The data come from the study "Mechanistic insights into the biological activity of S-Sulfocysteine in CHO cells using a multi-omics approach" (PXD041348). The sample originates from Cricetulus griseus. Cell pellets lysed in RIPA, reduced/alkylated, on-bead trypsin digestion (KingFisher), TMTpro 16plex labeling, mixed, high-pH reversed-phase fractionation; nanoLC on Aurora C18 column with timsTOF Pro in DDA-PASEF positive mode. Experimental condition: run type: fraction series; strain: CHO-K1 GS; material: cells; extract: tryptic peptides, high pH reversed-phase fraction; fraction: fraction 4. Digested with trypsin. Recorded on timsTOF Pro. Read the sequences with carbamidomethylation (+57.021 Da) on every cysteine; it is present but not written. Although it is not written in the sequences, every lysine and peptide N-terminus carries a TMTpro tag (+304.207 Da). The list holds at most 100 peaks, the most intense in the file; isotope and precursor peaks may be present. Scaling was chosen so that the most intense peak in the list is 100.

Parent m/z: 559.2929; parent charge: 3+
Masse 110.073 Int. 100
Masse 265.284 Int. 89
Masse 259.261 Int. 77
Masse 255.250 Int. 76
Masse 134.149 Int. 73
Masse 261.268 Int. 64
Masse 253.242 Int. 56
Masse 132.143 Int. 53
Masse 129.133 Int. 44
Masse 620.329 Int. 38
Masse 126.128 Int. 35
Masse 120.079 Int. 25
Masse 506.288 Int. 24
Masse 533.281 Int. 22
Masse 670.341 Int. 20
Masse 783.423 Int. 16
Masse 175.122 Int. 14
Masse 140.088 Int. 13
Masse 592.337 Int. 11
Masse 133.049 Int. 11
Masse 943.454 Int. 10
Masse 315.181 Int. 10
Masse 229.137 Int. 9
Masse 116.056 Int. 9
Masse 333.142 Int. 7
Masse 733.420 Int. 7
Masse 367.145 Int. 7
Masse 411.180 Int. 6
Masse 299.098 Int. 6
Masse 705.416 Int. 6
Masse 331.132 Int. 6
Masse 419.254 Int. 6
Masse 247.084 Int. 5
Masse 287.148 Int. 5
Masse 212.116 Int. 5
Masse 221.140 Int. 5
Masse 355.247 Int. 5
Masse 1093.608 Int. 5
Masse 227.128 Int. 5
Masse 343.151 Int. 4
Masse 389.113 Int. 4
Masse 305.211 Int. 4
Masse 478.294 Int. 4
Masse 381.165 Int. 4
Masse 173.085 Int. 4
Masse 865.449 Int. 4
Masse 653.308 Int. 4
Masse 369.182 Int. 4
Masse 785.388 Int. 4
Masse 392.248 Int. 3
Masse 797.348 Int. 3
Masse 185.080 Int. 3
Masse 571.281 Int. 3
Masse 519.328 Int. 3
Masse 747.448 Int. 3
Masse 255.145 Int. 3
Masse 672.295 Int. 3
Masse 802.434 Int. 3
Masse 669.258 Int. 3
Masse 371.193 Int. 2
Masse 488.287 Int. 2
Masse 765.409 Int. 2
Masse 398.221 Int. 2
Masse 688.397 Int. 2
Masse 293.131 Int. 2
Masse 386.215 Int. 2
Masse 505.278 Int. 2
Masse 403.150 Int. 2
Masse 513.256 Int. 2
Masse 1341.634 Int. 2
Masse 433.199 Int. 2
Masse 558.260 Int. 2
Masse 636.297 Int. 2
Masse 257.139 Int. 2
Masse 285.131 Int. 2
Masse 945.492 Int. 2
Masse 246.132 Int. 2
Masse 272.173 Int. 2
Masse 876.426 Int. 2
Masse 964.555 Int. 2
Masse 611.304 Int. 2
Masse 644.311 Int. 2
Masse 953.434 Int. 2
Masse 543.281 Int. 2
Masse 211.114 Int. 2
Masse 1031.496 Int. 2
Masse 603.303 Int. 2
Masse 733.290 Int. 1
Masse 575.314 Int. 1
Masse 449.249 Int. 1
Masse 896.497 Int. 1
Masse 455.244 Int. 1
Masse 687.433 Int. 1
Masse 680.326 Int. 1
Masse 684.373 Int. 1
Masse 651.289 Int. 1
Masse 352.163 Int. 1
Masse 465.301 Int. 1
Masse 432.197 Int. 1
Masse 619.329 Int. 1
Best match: SNNLCLHFNPR
Estimated confidence: secure
Mods: only the fixed ones | Chemical formula: C66[13C]7H115N21[15N]2O20S | Calculated monoisotopic mass: 1674.8585 Da | Bond coverage: 10 of 10 | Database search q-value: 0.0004 | Source protein: Galectin-1 (LGALS1, P48538) | Position in protein: 39-49 | Specificity: one end was not made by the enzyme | Order not fixed by the main ion series: none
Peak annotations: {"110.07": "imm H", "120.08": "imm F", "126.13": "reporter", "129.13": "reporter", "132.14": "reporter", "134.15": "reporter", "175.12": "y1", "255.15": "y2-NH3", "272.17": "y2", "369.18": "y3-NH3", "386.22": "y3", "392.25": "b1", "398.22": "internal LHF", "411.18": "internal CLH", "478.29": "a2", "506.29": "b2", "533.28": "y4", "592.34": "a3", "603.30": "b3-NH3", "620.33": "b3", "653.31": "y5-NH3", "670.34": "y5", "705.42": "a4", "733.42": "b4", "783.42": "y6", "876.43": "b5-NH3", "943.45": "y7"}